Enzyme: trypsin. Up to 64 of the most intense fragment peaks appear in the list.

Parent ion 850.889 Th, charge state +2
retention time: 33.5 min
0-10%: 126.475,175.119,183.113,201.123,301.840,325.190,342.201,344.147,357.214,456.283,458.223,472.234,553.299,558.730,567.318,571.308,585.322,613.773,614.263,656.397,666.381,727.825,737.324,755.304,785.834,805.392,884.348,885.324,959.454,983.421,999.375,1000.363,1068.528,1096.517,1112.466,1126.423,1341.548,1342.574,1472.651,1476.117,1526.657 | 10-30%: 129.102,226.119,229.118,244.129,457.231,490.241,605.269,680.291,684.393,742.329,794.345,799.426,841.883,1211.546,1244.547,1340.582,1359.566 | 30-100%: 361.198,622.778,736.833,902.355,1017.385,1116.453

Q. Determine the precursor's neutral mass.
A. 1699.763 Da, which is the difference m/z − 1.00728 multiplied by 2.

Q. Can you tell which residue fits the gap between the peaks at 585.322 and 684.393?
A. The gap is 99.071, which matches valine (V), residue mass 99.068.

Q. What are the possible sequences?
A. IDIDKVDC(+57.02)HDEWR (prob. 0.99)

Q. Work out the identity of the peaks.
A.
175.119	y1
201.123	a2
229.118	b2
244.129	internal DK
342.201	b3
344.147	internal DID
357.214	internal IDK
361.198	y2
456.283	internal IDKV
457.231	b4
458.223	internal DKVD
472.234	y3-H2O
490.241	y3
558.730	y8(2+)
567.318	b5-H2O
585.322	b5
605.269	y4
613.773	y9-H2O(2+)
614.263	y9-NH3(2+)
622.778	y9(2+)
656.397	a6
666.381	b6-H2O
680.291	y10(2+)
684.393	b6
727.825	y11-H2O(2+)
736.833	y11(2+)
742.329	y5
785.834	y12-NH3(2+)
794.345	y12(2+)
799.426	b7
841.883	p-H2O(2+)
884.348	y6-H2O
885.324	y6-NH3
902.355	y6
959.454	b8
999.375	y7-H2O
1000.363	y7-NH3
1017.385	y7
1096.517	b9
1116.453	y8
1211.546	b10
1244.547	y9
1340.582	b11
1359.566	y10
1472.651	y11
1526.657	b12

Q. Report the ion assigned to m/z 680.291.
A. Peak at m/z 680.291, assigned y10(2+): the last 10 residues (DKVDCHDEWR), charge 2+.